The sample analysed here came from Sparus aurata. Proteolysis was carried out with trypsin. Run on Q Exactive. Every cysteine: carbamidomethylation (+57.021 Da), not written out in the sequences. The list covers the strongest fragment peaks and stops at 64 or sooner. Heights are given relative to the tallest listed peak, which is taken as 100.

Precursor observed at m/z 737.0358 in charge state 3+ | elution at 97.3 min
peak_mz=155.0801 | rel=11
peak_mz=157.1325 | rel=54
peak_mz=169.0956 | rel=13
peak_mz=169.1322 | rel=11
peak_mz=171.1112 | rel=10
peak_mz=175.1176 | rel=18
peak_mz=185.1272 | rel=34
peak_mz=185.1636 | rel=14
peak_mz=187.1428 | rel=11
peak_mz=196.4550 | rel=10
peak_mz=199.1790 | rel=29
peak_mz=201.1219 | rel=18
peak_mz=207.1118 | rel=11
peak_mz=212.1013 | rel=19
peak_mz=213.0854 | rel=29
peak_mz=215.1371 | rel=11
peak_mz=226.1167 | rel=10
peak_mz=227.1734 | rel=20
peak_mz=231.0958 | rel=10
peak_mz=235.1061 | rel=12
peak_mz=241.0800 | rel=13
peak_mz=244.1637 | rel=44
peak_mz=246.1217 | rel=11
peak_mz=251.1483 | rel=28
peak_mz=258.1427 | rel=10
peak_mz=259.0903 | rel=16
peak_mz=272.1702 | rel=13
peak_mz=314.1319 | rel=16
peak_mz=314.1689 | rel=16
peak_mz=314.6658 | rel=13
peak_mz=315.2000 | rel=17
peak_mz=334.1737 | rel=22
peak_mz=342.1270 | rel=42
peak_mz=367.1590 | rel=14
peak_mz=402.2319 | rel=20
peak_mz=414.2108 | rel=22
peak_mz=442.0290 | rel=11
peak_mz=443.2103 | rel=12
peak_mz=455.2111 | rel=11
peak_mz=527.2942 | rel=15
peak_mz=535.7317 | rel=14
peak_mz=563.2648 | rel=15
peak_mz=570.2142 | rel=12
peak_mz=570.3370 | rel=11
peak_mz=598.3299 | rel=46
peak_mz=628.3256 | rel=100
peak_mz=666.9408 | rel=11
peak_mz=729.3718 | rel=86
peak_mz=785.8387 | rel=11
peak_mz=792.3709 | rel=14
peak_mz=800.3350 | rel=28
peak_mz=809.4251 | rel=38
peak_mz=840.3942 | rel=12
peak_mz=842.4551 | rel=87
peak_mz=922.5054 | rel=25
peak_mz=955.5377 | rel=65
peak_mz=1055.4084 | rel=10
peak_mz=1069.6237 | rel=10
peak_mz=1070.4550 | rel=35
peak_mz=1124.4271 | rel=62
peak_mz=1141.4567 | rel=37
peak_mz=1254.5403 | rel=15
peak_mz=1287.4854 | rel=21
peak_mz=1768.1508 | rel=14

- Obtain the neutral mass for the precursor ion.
  It is 2208.086 Da, since (m/z − 1.00728) × 3 gives that value.

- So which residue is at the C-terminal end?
  Lysine, i.e. K.

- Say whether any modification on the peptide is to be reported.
  No.

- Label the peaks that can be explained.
  244.16 y2 +PK; 315.20 y3 +A; 402.23 y4 +S; 628.33 y6 +PE; 314.67 y6++; 729.37 y7 +T; 842.46 y8 +L; 955.54 y9 +I; 185.13 b2 +AI; 314.17 b3 +E; 443.21 b4 +E; 800.34 b8; 1141.46 b11 +PDE; 1254.54 b12 +I; 1124.43 b11-NH3; 157.13 a2; 169.10 internal AP; 187.14 internal LT-CO; 199.18 internal II-CO; 212.10 internal NP; 213.09 internal PD; 215.14 internal LT; 227.17 internal II; 231.10 internal EE-CO; 241.08 internal EE-H2O; 259.09 internal EE; 314.13 internal PES; 342.13 internal PDE; 455.21 internal PDEI

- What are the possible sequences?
  * AIEEEGGNPDEIILTPESAPK (99%)

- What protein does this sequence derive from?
  Scaffold attachment factor B (safb, A0A671VNI5), residues 52 to 72.

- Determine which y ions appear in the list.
  y2, y3, y4, y6, y7, y8 and y9.

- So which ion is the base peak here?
  The peak at m/z 628.3256 is the ion y6, which here means the last 6 residues (PESAPK), charge 1+.

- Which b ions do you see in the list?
  b2, b3, b4, b8, b11 and b12.